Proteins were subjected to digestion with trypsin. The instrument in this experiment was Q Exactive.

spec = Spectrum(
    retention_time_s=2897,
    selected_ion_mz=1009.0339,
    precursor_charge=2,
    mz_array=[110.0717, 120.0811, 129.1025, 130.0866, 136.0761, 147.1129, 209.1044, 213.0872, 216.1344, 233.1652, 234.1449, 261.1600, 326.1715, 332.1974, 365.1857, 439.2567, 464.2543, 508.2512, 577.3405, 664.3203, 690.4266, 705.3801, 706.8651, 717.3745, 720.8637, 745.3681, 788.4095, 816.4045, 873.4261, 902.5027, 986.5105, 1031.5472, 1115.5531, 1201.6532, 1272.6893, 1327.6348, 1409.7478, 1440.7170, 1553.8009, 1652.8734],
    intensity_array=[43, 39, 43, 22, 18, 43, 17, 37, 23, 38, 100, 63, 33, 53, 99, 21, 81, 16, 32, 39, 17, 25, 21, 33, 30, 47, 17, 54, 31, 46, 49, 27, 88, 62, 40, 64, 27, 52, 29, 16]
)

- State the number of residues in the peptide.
  Peptide length = 18 residues.

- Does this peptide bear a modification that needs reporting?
  Nope.

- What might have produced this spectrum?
  LFAFEHAGIEPDIIVMSK
Confidence in the match: almost certain, 99%

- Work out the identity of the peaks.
  y2 234.14 | y3 365.19 | b10 1115.55 | y4 464.25 | b12 1327.63 | b2 261.16 | y11 1201.65 | b7 816.40 | b3 332.20 | b13 1440.72 | b9 986.51 | b6 745.37 | y8 902.50 | y1 147.11 | y1-H2O 129.10 | imm. H 110.07 | y12 1272.69 | b12²⁺ 664.32 | imm. F 120.08 | a2 233.17 | int. PD 213.09 | int. PDI 326.17 | a6 717.37 | y5 577.34 | b8 873.43 | b13²⁺ 720.86 | b14 1553.80 | y13 1409.75 | y9 1031.55 | y13²⁺ 705.38 | y2-H2O 216.13 | y1-NH3 130.09 | int. PDII 439.26 | int. HA 209.10 | a7 788.41 | y6 690.43 | b15 1652.87

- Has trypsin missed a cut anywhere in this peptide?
  None.